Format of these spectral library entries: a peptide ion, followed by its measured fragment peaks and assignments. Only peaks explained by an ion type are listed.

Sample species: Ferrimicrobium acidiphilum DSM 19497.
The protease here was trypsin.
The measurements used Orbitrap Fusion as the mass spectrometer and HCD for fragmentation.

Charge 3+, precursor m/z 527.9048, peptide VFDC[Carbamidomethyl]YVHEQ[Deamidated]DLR
201.1231 14 int(DL-CO)
219.1487 47 a2
229.1178 12 int(DL)
247.1440 20 b2
276.0668 18 int(DC[Carbamidomethyl])
288.2041 72 y2
399.6934 19 y6++
602.2665 13 y9-NH3++
610.7748 36 y9++
661.3130 17 y5
668.2885 100 y10++
741.8235 86 y11++
742.3242 93 y11++ M+1
798.3784 49 y6
Posterior probability: 0.95